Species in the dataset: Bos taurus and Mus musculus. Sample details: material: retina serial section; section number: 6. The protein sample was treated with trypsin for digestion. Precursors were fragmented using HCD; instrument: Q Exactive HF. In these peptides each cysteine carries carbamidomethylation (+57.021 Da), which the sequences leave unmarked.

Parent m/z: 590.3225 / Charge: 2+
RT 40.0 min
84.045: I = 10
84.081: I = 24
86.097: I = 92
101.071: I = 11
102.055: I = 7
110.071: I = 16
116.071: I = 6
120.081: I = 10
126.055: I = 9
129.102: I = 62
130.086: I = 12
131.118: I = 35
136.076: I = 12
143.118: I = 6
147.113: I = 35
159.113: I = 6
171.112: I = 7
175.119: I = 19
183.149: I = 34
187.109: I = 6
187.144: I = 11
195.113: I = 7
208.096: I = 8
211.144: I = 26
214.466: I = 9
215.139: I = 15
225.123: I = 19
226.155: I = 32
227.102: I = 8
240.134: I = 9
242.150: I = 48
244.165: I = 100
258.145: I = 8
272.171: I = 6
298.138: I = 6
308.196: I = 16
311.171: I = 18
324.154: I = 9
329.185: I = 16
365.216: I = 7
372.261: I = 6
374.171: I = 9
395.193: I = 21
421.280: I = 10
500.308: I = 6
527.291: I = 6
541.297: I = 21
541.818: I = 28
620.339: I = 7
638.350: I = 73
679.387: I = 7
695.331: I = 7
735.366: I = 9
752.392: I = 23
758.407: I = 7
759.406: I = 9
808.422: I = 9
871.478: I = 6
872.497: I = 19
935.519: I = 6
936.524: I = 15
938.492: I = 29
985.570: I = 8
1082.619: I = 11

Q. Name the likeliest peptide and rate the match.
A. LQSVNPPEAPK [very strong]

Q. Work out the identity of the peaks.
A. 147.113 is y1, 244.165 is y2, 541.297 is y5, 638.350 is y6, 752.392 is y7, 938.492 is y9, 242.150 is b2, 329.185 is b3, 129.102 is y1-H2O, 130.086 is y1-NH3, 226.155 is y2-H2O, 620.339 is y6-H2O, 735.366 is y7-NH3, 225.123 is b2-NH3, 311.171 is b3-H2O, 159.113 is internal SV-CO, 187.109 is internal SV, 195.113 is internal PP, 227.102 is internal PE, 298.138 is internal PEA, 324.154 is internal PPE, 395.193 is internal PPEA, 84.045 is immonium E-H2O, 84.081 is immonium K-NH3, 86.097 is immonium L/I, 101.071 is immonium Q, 102.055 is immonium E

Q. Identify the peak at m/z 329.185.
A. That's b3 at m/z 329.185, in other words the first 3 residues (LQS), charge 1+.

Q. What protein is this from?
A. G-patch domain and KOW motifs-containing protein (Gpkow, Q56A08, Mus musculus), residues 55 to 65.